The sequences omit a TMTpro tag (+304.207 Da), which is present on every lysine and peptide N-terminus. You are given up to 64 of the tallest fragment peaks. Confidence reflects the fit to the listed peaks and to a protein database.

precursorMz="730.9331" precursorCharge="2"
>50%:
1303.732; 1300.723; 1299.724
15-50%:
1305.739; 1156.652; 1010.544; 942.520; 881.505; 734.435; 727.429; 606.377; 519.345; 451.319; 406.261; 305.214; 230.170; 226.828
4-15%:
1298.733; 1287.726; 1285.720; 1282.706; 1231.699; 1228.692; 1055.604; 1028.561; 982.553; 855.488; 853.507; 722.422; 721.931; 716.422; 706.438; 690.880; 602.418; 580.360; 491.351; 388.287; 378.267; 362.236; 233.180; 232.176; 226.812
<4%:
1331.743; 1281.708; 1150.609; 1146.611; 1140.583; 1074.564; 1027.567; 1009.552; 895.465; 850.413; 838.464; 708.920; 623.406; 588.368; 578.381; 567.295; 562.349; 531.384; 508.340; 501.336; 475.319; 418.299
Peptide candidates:
  TLSQFEK (99%)
Formula: C54[13C]14H111N11[15N]4O19 | Error: -1.0 ppm | Bonds covered: 6 of 6 | Observed mass: 1459.852 Da
Fragment assignments:
m/z 305.214: tag ion
m/z 378.267: a1
m/z 406.261: b1
m/z 451.319: y1
m/z 491.351: a2
m/z 501.336: b2-18
m/z 519.345: b2
m/z 562.349: y2-18
m/z 578.381: a3
m/z 580.360: y2
m/z 588.368: b3-18
m/z 606.377: b3
m/z 706.438: a4
m/z 716.422: b4-18
m/z 721.931: parent-18^2
m/z 722.422: parent-17^2
m/z 727.429: y3
m/z 734.435: b4
m/z 838.464: y4-17
m/z 853.507: a5
m/z 855.488: y4
m/z 881.505: b5
m/z 942.520: y5
m/z 982.553: a6
m/z 1010.544: b6
m/z 1055.604: y6

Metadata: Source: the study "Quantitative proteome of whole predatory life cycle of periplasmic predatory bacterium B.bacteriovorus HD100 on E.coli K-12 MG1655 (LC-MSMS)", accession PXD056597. Sample organism: Bdellovibrio bacteriovorus HD100. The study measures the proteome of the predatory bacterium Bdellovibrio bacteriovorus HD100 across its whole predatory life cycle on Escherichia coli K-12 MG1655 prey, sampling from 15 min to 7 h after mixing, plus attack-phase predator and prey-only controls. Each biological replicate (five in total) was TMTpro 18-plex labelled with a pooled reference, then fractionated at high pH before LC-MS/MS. Recorded for this sample: strain: HD100 and K-12 MG1655; material: cell pellet; genotype: wild type; medium: Ca/HEPES buffer. The peptides come from proteins digested with trypsin. Measured on Orbitrap Fusion Lumos.